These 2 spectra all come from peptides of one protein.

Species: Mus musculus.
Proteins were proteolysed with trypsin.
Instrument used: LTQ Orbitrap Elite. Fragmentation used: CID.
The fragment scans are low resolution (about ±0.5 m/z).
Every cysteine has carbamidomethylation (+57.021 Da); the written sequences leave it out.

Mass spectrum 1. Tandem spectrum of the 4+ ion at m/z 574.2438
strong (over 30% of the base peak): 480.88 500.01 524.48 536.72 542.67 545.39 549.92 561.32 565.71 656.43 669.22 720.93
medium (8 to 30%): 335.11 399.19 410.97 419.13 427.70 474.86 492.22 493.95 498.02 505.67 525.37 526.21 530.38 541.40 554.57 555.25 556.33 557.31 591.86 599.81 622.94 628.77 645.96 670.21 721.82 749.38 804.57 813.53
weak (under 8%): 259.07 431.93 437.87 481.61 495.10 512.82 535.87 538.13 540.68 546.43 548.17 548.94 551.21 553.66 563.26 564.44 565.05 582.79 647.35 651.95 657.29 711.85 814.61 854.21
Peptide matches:
#1 WLHSGRGDDASEEGQNGSS[+79.9663]PK [85%]
#2 WLHSGRGDDASEEGQNGS[+79.9663]SPK [10%]
Matched peaks (first sequence): 335.11: y6²⁺, 399.19: y7²⁺, 427.70: y8²⁺, 492.22: y9²⁺, 500.01: b14³⁺, 512.82: b9²⁺, 524.48: b4, 542.67: b15³⁺, 549.92: p-H3PO4⁴⁺, 551.21: y11-H3PO4²⁺, 555.25: y5, 563.26: b5-H2O, 656.43: b12²⁺, 669.22: y6, 670.21: y6+i, 720.93: b13²⁺, 749.38: b14²⁺, 804.57: b15-H2O²⁺, 813.53: b15²⁺

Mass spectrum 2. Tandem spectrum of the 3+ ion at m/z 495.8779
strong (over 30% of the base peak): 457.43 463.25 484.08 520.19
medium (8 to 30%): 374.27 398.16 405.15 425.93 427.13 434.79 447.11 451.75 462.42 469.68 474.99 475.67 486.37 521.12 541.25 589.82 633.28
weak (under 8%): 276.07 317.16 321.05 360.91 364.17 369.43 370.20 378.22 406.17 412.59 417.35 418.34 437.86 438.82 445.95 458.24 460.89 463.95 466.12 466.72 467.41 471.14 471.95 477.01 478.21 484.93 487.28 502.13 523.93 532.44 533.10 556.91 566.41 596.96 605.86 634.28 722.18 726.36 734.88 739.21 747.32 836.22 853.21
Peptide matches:
#1 QKGS[+79.9663]EENLDETR [99%]
Matched peaks: 276.07: y2, 321.05: b6-H3PO4²⁺, 374.27: y6²⁺, 378.22: b7-H3PO4²⁺, 405.15: y3, 406.17: y3+i, 434.79: b8-H3PO4²⁺, 463.25: p-H3PO4³⁺, 484.08: b8²⁺, 520.19: y4, 521.12: y4+i, 541.25: b9²⁺, 556.91: b10-H3PO4²⁺, 633.28: y5, 634.28: y5+i, 739.21: b6, 747.32: y6, 853.21: b7

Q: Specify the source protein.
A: Alpha-adducin (Add1, Q9QYC0).

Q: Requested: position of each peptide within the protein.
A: WLHSGRGDDASEEGQNGSSPK (447-467), QKGSEENLDETR (583-594).

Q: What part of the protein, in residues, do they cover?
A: Coverage by residue: 33 of 735 (4%).